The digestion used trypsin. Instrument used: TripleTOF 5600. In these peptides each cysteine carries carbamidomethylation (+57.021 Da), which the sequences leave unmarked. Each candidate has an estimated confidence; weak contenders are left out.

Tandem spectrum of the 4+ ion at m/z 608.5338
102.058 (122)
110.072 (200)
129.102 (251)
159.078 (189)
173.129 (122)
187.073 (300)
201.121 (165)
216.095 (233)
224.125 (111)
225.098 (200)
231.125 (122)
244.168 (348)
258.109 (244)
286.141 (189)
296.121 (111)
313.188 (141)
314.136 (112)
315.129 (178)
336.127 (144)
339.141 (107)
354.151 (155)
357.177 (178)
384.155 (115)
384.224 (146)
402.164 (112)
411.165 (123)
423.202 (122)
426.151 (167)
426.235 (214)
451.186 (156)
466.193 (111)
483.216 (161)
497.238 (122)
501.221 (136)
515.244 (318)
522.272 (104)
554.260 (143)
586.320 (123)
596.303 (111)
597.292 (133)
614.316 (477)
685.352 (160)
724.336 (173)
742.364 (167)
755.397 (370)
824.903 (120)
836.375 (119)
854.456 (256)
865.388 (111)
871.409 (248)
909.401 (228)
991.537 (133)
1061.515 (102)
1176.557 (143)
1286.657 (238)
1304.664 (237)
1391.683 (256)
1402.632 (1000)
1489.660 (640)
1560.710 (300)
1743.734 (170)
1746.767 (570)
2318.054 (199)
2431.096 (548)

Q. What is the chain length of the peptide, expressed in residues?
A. 23 residues.

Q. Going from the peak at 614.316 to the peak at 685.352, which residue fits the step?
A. The gap is 71.036, which matches alanine (A), residue mass 71.037.

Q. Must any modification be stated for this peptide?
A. Yes, specifically phosphorylation on S21.

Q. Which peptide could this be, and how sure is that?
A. ISQGEVAGEASPESHVENKAS(+79.97)PK 0.99

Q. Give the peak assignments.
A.
y(2)	244.168
y(3)	411.165
y(6)	724.336
y(10)	1176.557
y(12)	1402.632
y(13)	1489.660
y(14)	1560.710
y(16)	1746.767
y(17)^2	909.401
y(22)	2318.054
b(2)	201.121
b(5)	515.244
b(6)	614.316
b(7)	685.352
b(8)	742.364
b(9)	871.409
y(1)-H2O	129.102
y(3)-H3PO4	313.188
y(4)-H3PO4	384.224
y(7)-H3PO4	755.397
y(9)-H3PO4	991.537
y(12)-H3PO4	1304.664
y(13)-H3PO4	1391.683
y(15)-H2O^2	836.375
y(16)-H3PO4^2	824.903
y(16)-NH3^2	865.388
b(5)-H2O	497.238
b(6)-H2O	596.303
b(6)-NH3	597.292
a(2)	173.129
a(6)	586.320
p	2431.096
int(SH)	225.098
int(AGE)	258.109
int(GEV)	286.141
int(SPE-H2O)	296.121
int(SPE)	314.136
int(QGE)	315.129
int(GEVA)	357.177
int(SQGE)	402.164
immonium H	110.072